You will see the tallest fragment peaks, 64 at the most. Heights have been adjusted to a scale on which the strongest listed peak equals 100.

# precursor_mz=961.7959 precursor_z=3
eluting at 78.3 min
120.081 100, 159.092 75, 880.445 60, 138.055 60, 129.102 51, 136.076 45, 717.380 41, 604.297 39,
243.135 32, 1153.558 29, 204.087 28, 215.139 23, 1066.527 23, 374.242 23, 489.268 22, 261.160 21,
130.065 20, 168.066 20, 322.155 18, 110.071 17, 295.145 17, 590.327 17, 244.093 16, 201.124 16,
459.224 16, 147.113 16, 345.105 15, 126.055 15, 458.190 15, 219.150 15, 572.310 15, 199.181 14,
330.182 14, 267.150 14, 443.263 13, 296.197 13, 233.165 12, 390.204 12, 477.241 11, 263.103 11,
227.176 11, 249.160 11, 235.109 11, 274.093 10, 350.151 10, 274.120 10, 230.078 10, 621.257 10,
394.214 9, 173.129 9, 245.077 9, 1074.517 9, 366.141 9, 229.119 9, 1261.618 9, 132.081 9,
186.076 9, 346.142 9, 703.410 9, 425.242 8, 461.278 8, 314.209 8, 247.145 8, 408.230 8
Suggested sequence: LEFSLLFFVFDENESWYIDDNIK
P(correct): 0.99
Modified residues: none
Chemical formula: C138H191N27O41
Monoisotopic mass: 2882.3691 Da
Intensity explained: 78%
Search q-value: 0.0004
Source protein: Ceruloplasmin (LOC113918504, A0A6J2CL08)
Neutral mass: 2882.366 Da
Fragment assignments: immonium F 120.081, immonium W 159.092, y7 880.445, y1-H2O 129.102, immonium Y 136.076, y6 717.380, y5 604.297, b2 243.135, y9 1153.558, a2 215.139, y8 1066.527, y3 374.242, y4 489.268, internal LF 261.160, internal WY-CO 322.155, internal FF 295.145, b5 590.327, internal EN 244.093, internal SL 201.124, b4-H2O 459.224, y1 147.113, internal DDN 345.105, internal IDDN 458.190, internal FV-CO 219.150, b5-H2O 572.310, internal LL-CO 199.181, internal FF-CO 267.150, internal SLL-H2O 296.197, internal LF-CO 233.165, b3 390.204, b4 477.241, internal FD 263.103, internal LL 227.176, internal FS 235.109, internal WY 350.151, internal SW 274.120, internal DN 230.078, internal FFV 394.214, internal SL-CO 173.129, internal DE 245.077, internal ID 229.119, b6 703.410, internal FSLL 461.278, internal SLL 314.209, internal FV 247.145, internal LFF 408.230

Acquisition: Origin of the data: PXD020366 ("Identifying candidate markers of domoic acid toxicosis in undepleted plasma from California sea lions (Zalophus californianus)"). Origin (species): Zalophus californianus. Sample details: material: plasma, undepleted. The protease here was trypsin. Spectrometer: Orbitrap Fusion Lumos.